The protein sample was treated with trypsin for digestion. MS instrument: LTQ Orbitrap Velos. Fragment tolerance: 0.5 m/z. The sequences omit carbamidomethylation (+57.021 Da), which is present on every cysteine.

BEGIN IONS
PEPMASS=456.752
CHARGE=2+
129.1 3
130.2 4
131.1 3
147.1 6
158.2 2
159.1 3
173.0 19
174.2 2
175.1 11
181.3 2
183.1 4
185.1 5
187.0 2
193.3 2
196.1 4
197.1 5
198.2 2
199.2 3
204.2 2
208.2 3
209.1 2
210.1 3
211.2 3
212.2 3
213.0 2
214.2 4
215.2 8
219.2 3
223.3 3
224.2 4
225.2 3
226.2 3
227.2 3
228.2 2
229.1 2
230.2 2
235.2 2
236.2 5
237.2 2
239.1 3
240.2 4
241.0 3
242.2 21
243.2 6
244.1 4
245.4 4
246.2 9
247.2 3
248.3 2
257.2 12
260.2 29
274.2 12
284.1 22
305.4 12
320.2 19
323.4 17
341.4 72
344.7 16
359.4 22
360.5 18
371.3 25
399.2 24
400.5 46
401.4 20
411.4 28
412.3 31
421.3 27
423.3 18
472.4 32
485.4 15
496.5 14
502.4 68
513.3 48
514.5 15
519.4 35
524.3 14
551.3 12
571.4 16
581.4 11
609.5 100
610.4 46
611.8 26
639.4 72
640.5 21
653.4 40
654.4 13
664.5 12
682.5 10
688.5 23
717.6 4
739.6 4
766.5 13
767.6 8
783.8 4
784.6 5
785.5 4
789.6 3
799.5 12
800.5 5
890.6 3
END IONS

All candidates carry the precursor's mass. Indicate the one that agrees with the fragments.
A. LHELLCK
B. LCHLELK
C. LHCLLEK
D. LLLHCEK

LCHLELK (B). Series b and y, matched ions: 5 for A, 12 for B, 7 for C and 6 for D.

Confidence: near certain, 99%
Marked peaks: y1 147.1, y2 260.2, y4 502.4, y5 639.4, y5(2+) 320.2, y6 799.5, y6(2+) 400.5, b2 274.2, b4 524.3, b5 653.4, b6 766.5, y1-NH3 130.2, y2-H2O 242.2, y3-H2O 371.3, y4-NH3 485.4, a2 246.2, y5 M+1 640.5, b5 M+1 654.4, y6 M+1 800.5